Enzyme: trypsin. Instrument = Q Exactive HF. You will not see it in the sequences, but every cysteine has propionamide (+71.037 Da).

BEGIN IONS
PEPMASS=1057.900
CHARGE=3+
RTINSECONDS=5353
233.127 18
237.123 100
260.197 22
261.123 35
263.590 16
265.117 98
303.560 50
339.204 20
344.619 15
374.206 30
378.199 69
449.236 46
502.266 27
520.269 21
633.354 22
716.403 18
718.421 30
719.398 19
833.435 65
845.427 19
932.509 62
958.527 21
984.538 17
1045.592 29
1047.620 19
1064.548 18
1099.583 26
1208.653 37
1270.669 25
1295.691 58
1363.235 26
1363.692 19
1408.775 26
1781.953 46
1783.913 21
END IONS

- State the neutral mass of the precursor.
  In daltons, 3170.678, from (m/z − 1.00728) × 3.

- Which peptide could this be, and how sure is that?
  {"TYLAALETLDNGKPYIISYLVDLDMVLK": 0.99}

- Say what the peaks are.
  {"y2": 260.197, "y6": 718.421, "y7": 833.435, "y8": 932.509, "y9": 1045.592, "y10": 1208.653, "y11": 1295.691, "y12": 1408.775, "y15": 1781.953, "b2": 265.117, "b3": 378.199, "b4": 449.236, "b5": 520.269, "b6": 633.354, "b5-H2O": 502.266, "b8-H2O": 845.427, "b9-H2O": 958.527, "a2": 237.123, "int(PY-CO)": 233.127, "int(PY)": 261.123, "int(PYI)": 374.206}

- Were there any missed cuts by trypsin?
  There are none.